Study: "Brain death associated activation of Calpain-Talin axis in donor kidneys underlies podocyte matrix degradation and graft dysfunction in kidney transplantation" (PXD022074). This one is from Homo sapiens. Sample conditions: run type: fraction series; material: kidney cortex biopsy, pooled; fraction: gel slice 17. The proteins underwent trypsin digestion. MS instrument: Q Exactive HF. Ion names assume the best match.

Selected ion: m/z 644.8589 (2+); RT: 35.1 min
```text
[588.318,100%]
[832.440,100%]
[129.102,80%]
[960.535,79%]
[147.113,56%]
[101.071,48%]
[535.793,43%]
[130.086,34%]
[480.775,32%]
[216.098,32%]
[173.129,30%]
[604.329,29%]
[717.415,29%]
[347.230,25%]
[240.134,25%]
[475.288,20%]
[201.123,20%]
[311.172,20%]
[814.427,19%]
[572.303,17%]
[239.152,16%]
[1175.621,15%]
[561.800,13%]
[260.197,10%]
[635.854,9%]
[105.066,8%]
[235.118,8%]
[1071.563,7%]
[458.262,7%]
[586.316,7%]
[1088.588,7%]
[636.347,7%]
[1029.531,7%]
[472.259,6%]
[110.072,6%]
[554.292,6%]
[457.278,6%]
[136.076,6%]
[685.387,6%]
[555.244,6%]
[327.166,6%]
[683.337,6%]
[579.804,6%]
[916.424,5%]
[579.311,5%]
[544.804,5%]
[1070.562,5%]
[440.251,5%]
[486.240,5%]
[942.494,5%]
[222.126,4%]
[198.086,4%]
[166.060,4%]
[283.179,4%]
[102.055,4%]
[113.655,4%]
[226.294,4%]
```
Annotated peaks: 147.11 = y1 +K, 260.20 = y2 +I, 347.23 = y3 +S, 475.29 = y4 +Q, 604.33 = y5 +E, 717.42 = y6 +I, 832.44 = y7 +D, 960.54 = y8 +K, 480.78 = y8++, 1088.59 = y9 +Q, 544.80 = y9++, 1175.62 = y10 +S, 588.32 = y10++, 201.12 = b2 +IS, 457.28 = b4 +QK, 572.30 = b5 +D, 685.39 = b6 +I, 814.43 = b7 +E, 942.49 = b8 +Q, 1029.53 = b9 +S, 129.10 = y1-H2O, 130.09 = y1-NH3, 458.26 = y4-NH3, 586.32 = y5-H2O, 472.26 = y8-NH3++, 1071.56 = y9-NH3, 535.79 = y9-H2O++, 579.31 = y10-H2O++, 579.80 = y10-NH3++, 311.17 = b3-H2O, 440.25 = b4-NH3, 554.29 = b5-H2O, 173.13 = a2, 635.85 = parent-H2O++, 636.35 = parent-NH3++, 198.09 = int(SQ-H2O), 216.10 = int(SQ), 101.07 = imm. Q, 102.06 = imm. E
Suggested sequence: ISQKDIEQSIK
Conf.: very strong, 99%
Modified residues: none; Calculated monoisotopic mass: 1287.7034 Da; Backbone bonds with an ion: 10 of 10; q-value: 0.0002; Taxon: Homo sapiens; Residues whose order the peaks leave open: none